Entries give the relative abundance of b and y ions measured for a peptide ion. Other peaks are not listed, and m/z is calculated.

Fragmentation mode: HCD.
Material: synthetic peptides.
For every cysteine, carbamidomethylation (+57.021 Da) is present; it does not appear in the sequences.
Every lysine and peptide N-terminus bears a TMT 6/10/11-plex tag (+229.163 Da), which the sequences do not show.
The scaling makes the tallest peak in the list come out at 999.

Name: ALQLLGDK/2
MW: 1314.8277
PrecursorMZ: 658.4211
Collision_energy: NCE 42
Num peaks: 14
301.207 979 b1
376.276 969 y1
414.291 599 b2
491.303 110 y2
542.350 999 b3
548.324 490 y3
655.434 460 b4
661.408 320 y4
768.518 190 b5
774.492 210 y5
825.540 50 b6
902.551 80 y6
940.567 140 b7
1015.635 80 y7

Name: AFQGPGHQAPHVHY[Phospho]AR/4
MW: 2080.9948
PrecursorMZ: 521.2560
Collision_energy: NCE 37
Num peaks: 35
175.119 220 y1
246.156 80 y2
301.207 300 b1
313.626 749 y4++
363.160 300 y5++
431.690 160 y6++
432.531 240 y10+++
448.276 529 b2
453.237 100 b11+++
462.748 210 b7++
480.216 270 y7++
483.889 180 y12+++
489.186 400 y3
502.897 70 y13+++
515.735 120 y8++
526.777 310 b8++
562.296 649 b9++
576.334 320 b3
610.822 140 b10++
626.245 999 y4
633.356 599 b4
636.635 30 b15+++
648.293 150 y10++
676.804 190 y11++
679.352 220 b11++
725.313 440 y5
728.886 30 b12++
730.409 30 b5
753.841 90 y13++
787.430 230 b6
862.372 90 y6
924.489 60 b7
959.425 250 y7
1030.462 110 y8
1123.585 80 b9

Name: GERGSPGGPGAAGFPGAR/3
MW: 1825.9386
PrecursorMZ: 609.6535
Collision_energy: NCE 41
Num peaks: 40
175.119 609 y1
200.619 70 y4++
246.156 30 y2
286.671 140 b3++
287.192 20 b1
303.178 50 y3
315.182 70 b4++
358.698 90 b5++
400.230 589 y4
407.224 20 b6++
416.234 100 b2
435.735 70 b7++
450.738 170 y10++
464.246 220 b8++
512.772 110 b9++
541.283 480 b10++
547.299 100 y5
556.286 40 y13++
572.335 30 b3
576.802 559 b11++
604.320 509 y6
612.320 589 b12++
640.831 999 b13++
675.357 490 y7
706.363 80 y16++
714.365 290 b14++
716.389 30 b5
746.394 210 y8
791.402 60 b16++
803.416 460 y9
826.921 120 b17++
870.463 60 b7
900.469 240 y10
927.485 120 b8
957.490 80 y11
1014.512 140 y12
1081.559 30 b10
1111.564 150 y13
1255.618 60 y15
1280.654 60 b13

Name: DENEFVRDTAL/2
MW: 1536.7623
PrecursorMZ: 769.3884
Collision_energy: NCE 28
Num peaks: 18
132.102 40 y1
203.139 100 y2
345.197 480 b1
474.240 270 b2
560.285 460 b7++
575.315 80 y5
588.283 130 b3
617.799 999 b8++
668.323 300 b9++
674.383 60 y6
703.841 609 b10++
717.325 500 b4
821.452 300 y7
864.394 370 b5
950.494 70 y8
963.462 260 b6
1064.537 220 y9
1193.580 270 y10

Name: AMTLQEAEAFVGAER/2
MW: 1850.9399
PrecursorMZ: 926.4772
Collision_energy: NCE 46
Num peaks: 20
175.119 789 y1
301.207 999 b1
304.162 120 y2
375.199 80 y3
432.248 589 b2
531.289 100 y5
533.295 669 b3
646.380 440 b4
678.357 60 y6
749.394 200 y7
774.438 370 b5
878.437 40 y8
903.481 220 b6
949.474 110 y9
974.518 100 b7
1078.516 20 y10
1103.560 110 b8
1174.598 30 b9
1206.575 30 y11
1319.659 30 y12

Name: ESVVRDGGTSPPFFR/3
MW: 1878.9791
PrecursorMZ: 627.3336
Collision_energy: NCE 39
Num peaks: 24
175.119 999 y1
322.187 110 y2
332.184 60 y5++
359.213 250 b1
400.745 90 b5++
446.245 559 b2
458.258 150 b6++
469.256 50 y3
515.280 110 b8++
545.313 659 b3
565.804 180 b9++
566.309 430 y4
609.320 559 b10++
644.382 290 b4
657.846 60 b11++
663.361 460 y5
706.373 110 b12++
750.393 130 y6
761.394 90 y14++
779.907 60 b13++
851.441 60 y7
908.462 50 y8
965.484 270 y9
1080.511 150 y10